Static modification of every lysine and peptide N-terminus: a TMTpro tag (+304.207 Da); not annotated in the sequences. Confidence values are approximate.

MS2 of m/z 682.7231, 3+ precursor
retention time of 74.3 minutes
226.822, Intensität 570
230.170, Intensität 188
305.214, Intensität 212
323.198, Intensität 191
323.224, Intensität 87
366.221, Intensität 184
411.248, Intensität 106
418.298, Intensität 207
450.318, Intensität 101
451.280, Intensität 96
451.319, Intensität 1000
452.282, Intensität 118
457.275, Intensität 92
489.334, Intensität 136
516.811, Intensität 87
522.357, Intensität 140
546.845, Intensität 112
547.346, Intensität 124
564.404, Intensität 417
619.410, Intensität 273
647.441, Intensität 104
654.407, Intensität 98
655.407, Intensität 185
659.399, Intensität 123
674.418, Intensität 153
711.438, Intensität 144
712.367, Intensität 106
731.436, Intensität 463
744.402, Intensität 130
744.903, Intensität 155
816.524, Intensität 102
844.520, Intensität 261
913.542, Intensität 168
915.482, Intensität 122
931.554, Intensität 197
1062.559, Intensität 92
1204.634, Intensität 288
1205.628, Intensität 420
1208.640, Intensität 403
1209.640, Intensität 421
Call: IAGQGLSFEQM[Oxidation]LK
Assignment confidence: 0.99
PTMs: oxidation on M11 | Cleavages seen: 9 of 12 | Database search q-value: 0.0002 | Order not fixed by the main ion series: G3-Q4, F8-Q10
Fragment ions: 451.319 y1, 731.436 b5, 564.404 y2, 844.520 b6, 305.214 cleaved tag, 418.298 b1, 931.554 b7, 913.542 b7-18, 674.418 b4, 711.438 y3, 489.334 b2, 647.441 y3-64, 816.524 a6

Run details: Enzymatic digestion was performed using trypsin. Spectra were acquired on Orbitrap Fusion Lumos.